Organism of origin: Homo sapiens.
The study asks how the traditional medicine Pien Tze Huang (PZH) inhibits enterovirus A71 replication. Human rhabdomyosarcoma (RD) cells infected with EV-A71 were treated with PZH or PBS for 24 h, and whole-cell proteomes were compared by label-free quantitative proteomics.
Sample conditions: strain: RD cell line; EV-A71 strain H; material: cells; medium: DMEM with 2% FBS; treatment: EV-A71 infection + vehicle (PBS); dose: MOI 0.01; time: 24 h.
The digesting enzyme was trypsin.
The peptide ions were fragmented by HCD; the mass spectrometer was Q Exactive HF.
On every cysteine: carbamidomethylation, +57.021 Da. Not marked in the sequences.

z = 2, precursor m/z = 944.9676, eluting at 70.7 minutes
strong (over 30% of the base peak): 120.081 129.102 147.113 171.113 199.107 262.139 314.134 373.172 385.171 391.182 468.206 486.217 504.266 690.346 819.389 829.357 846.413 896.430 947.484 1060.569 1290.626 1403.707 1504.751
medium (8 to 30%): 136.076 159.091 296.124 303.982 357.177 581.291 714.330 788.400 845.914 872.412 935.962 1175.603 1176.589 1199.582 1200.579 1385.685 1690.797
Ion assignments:
129.102 y1-H2O+
147.113 y1+
159.091 imm. W
171.113 a2+
199.107 b2+
262.139 y2+
296.124 b3-H2O+
314.134 b3+
357.177 a4+
373.172 y3-H2O+
385.171 b4+
391.182 y3+
468.206 b5-H2O+
486.217 b5+
504.266 y4+
581.291 b6-H2O+
690.346 y5+
714.330 b7+
788.400 y13++
819.389 y6+
829.357 b8+
845.914 y14++
846.413 y14++ 13C
896.430 y15++
935.962 prec-H2O++
947.484 y7+
1060.569 y8+
1175.603 y9+
1199.582 b11+
1200.579 b11+ 13C
1290.626 y10+
1403.707 y11+
1504.751 y12+
Best candidate: PTDATLDDIKEWLEDK
Assignment confidence: confident, 99%
Could also be: nothing close
Formula: C83H129N19O31
Monoisotopic mass: 1887.9102 Da
Intensity explained: 88%
Bonds covered: 15 of 15
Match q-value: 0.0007
Species: Homo sapiens
Peptide ends: one end was not made by the enzyme
Stretches of unproven order: none